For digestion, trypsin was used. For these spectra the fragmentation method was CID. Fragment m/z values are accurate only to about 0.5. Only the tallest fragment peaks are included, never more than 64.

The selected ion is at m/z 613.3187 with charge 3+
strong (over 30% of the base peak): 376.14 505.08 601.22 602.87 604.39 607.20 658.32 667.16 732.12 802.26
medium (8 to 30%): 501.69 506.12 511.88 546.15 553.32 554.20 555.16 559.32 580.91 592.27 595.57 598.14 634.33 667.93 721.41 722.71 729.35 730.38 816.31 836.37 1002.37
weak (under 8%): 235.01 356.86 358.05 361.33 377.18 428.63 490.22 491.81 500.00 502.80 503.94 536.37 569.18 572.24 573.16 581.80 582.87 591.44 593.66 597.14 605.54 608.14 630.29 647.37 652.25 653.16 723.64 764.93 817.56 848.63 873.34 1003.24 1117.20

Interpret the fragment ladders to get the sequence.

Neutral mass 1836.934 Da (precursor m/z 613.3187, 3+).

Reading from the C-terminal end, the y series starts at water plus a proton (19.018):
y1 376.14: +357.12 = K(+229.16)
y2 505.08: +128.94 = E
y3 634.33: +129.25 = E
y4 721.41: +87.08 = S
y5 836.37: +114.96 = D
MH+ minus the last y ion: 1001.57 = an open gap

b-ion series, N-terminus onward, starting at 1.007 (a proton):
b 630.29: +629.28 = an open gap
b 729.35: +99.06 = V
b 816.31: +86.96 = S
b 873.34: +57.03 = G
b 1002.37: +129.03 = E

Result: [gap 629.28]VSGEDSEEK(tmt), incomplete where a mass is shown.

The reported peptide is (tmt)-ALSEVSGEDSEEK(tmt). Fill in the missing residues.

- (tmt)-ALSE: calculated 629.359, observed 629.28
Total: 1836.936 Da calculated, 1836.934 Da from the precursor.

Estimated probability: 99%
Assignments:
ion	m/z
y4++	361.33
y1+	376.14
y1+ isotope	377.18
b8++	501.69
y2+	505.08
y2+ isotope	506.12
y7++	511.88
y8-H2O++	546.15
y8++	555.16
b9++	559.32
b10++	602.87
y9++	604.39
prec-H2O+++	607.20
b4+	630.29
y3+	634.33
b11-H2O++	658.32
b11++	667.16
y4+	721.41
b12-H2O++	722.71
b5+	729.35
b5+ isotope	730.38
b12++	732.12
b6+	816.31
y5+	836.37
b7+	873.34
b8+	1002.37
b8+ isotope	1003.24